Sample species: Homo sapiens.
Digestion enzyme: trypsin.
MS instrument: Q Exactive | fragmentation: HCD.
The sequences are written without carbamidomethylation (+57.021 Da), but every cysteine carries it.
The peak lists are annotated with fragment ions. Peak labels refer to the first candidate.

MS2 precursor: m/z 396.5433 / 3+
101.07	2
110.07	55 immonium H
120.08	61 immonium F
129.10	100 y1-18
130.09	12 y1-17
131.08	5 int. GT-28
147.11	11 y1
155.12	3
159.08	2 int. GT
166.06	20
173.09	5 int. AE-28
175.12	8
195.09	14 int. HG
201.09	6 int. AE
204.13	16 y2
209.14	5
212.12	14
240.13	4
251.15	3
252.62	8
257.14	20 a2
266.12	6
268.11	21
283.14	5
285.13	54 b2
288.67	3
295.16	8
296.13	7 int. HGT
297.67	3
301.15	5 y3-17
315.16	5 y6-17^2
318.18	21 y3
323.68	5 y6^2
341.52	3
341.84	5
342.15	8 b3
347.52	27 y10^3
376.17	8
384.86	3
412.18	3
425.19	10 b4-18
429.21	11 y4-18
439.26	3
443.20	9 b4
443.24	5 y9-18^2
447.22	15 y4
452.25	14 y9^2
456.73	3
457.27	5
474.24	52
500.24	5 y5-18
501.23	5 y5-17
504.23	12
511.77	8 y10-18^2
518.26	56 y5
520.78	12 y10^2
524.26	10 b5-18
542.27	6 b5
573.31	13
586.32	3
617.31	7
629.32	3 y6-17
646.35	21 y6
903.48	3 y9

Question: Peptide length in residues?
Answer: The peptide has 11 residues.

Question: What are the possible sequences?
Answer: FHGTVKAENGK
P(correct): 0.99